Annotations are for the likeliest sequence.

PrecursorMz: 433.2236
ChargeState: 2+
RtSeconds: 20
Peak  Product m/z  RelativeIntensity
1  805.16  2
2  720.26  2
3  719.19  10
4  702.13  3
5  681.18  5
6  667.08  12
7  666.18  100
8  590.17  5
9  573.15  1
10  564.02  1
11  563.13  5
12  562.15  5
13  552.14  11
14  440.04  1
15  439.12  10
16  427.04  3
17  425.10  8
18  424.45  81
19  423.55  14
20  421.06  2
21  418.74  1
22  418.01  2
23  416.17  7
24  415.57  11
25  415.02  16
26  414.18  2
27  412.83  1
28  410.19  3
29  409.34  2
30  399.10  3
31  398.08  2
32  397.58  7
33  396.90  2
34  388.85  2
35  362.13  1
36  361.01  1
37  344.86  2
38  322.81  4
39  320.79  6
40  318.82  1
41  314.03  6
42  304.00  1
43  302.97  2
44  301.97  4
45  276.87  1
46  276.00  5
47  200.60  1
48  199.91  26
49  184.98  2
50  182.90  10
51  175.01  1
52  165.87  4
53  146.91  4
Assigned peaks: y1 146.91 | b2 184.98 | y2 276.00 | a4 399.10 | b4-NH3 410.19 | precursor-H2O++ 424.45 | b4 427.04 | y3 439.12 | y3 isotope 440.04 | a5 562.15 | b5 590.17 | y5 681.18 | b6-NH3 702.13 | b6 719.19 | b6 isotope 720.26
Possible peptides:
* LANQYEK - high, 90%
Elemental formula: C38H60N10O13
Calculated mass: 864.4341 Da
Matched intensity: 33%
Backbone bonds with an ion: 4 of 6
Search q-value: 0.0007
Source protein: Ankyrin repeat domain-containing protein SOWAHB (SOWAHB, A6NEL2)
Species: Homo sapiens
Measured neutral mass: 864.433 Da
Residues whose order the peaks leave open: L1-A2, N3-Q4

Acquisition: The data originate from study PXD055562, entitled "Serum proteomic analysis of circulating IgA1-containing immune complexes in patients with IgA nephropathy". The biological source of the sample is Homo sapiens. The study asks which serum proteins travel with IgA1 in circulating immune complexes in IgA nephropathy. Serum IgA1 from patients and healthy controls was purified and separated by size exclusion chromatography into three molecular forms: immune complexes, polymeric IgA1 and monomeric IgA1. Each form was proteolytically digested and its proteome profiled by LC-MS. Proteolytic enzyme: trypsin. Analysis was carried out on LTQ Orbitrap Velos. Low-resolution MS/MS; allow 0.5 m/z on fragment masses.